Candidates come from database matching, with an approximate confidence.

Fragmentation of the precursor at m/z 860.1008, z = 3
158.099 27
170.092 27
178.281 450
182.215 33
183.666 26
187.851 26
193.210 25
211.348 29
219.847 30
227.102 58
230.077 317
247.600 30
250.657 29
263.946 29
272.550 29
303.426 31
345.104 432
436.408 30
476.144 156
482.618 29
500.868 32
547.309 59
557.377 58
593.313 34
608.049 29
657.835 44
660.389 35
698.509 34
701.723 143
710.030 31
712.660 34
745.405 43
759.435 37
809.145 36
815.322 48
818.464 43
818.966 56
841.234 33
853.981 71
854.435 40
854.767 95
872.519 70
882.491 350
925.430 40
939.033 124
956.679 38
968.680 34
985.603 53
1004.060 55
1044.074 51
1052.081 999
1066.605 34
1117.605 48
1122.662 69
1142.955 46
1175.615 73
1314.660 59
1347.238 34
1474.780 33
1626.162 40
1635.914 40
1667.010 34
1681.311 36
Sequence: NDDMPEIGAGNTLQHLLSDIVVAR (high, 99%)
PTMs: none; Calculated mass: 2577.2857 Da; Error: -2.0 ppm; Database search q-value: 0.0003; Protein match: Inosose dehydratase (iolE, P42416); Protein positions: 17-40; Species: Bacillus subtilis; Neutral mass: 2577.281 Da; Order not shown by the fragments: N1-D2, P5-E6, G10-Q14, S18-D19, I20-R24
Fragment assignments: 557.38: y5, 759.44: y7, 872.52: y8, 985.60: y9, 1122.66: y10, 1635.91: y15, 818.46: y15²⁺, 853.98: y16²⁺, 882.49: y17²⁺, 939.03: y18²⁺, 1052.08: y20²⁺, 1117.61: y21²⁺, 745.41: y21³⁺, 230.08: b2, 345.10: b3, 476.14: b4, 815.32: b7, 854.44: precursor-NH3³⁺, 227.10: int. PE, 818.97: y15²⁺ M+1, 854.77: precursor-NH3³⁺ M+1

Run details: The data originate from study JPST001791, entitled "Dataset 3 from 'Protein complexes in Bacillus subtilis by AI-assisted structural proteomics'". The sample analysed here came from Bacillus subtilis subsp. subtilis str. 168. Conditions of this sample: strain: 168; material: cells, soluble proteome; treatment: in-cell crosslinking with DSSO; extract: crosslinked peptides enriched by cation exchange and size exclusion chromatography. Digest: trypsin. Acquisition instrument: Orbitrap Fusion Lumos.